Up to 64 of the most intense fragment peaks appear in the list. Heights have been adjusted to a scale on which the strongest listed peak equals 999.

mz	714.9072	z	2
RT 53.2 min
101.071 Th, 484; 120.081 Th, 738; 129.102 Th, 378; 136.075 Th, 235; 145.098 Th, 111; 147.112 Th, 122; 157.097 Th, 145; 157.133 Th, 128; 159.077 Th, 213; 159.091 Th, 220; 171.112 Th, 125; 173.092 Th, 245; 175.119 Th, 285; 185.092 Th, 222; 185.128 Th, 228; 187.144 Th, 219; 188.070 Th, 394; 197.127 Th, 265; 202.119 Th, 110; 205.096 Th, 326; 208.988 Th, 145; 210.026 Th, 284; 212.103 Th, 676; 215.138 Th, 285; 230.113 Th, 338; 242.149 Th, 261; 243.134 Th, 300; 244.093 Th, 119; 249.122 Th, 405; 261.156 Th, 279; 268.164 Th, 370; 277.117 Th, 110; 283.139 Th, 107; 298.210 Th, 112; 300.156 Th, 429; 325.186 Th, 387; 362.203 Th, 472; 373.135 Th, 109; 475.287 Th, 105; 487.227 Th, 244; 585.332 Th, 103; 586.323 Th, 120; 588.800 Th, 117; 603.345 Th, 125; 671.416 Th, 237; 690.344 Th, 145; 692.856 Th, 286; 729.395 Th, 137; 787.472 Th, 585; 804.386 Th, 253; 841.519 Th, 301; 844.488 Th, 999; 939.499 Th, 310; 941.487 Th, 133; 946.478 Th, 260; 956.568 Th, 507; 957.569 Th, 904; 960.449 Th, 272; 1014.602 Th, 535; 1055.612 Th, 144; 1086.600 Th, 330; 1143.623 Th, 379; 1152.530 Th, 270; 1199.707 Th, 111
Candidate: no reliable match
Measured neutral mass: 1427.800 Da

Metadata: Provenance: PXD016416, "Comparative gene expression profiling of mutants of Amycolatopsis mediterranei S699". Organism of origin: Amycolatopsis mediterranei S699. The sample: material: cells. Proteins were proteolysed with trypsin. Instrument: Q Exactive.